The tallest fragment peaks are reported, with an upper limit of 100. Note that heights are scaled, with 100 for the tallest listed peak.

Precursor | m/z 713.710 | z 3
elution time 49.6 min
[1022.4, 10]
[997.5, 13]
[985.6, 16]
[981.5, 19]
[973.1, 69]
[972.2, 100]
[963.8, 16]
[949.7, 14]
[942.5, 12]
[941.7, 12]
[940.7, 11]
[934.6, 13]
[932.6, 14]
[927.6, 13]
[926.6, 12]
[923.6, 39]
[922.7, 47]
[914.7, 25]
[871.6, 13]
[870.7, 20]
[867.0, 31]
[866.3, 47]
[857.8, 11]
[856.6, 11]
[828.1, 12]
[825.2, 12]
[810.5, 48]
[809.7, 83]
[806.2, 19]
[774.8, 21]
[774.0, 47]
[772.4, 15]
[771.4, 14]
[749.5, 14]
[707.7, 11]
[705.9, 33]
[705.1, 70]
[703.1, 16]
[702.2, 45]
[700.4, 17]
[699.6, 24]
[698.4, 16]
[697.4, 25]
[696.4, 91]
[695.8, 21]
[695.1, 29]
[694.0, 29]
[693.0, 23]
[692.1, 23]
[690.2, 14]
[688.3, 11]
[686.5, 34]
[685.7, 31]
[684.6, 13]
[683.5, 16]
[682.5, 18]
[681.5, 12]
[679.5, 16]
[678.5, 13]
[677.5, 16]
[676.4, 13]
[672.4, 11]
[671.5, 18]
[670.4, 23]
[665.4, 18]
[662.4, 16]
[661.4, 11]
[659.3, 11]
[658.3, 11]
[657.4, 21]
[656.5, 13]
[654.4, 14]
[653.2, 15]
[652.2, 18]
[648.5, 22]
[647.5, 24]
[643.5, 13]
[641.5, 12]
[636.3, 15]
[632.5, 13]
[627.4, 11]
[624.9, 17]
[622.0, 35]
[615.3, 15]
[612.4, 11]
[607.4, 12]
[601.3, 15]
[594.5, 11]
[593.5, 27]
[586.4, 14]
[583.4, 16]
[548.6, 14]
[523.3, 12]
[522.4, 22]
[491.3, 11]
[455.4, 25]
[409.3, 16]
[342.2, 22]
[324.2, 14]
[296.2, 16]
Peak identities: 972.2 = y17^2+; 809.7 = y14^2+; 922.7 = y16^2+; 774.0 = y13^2+; 866.3 = y15^2+; 622.0 = y10^2+; 694.0 = y12^2+; 593.5 = b6; 670.4 = y5; 522.4 = b5; 981.5 = y8; 665.4 = y11^2+; 296.2 = b3; 409.3 = b4; 548.6 = y9^2+; 771.4 = y6; 926.6 = b17^2+; 594.5 = b6 iso1
Possible peptides:
1. PVVLLAC[+57.0215]GSFNPITNMHLR	very high
Calculated monoisotopic mass: 2138.1129 Da
Neutral mass: 2138.108 Da
Order taken from the database: P1-V2, P12-I13, N15-H17, L18-R19

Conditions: Spectra were acquired by CID fragmentation; the instrument was Orbitrap Fusion ETD. Expect fragment mass errors of up to 0.5 m/z. Sample: chemically synthesised peptides.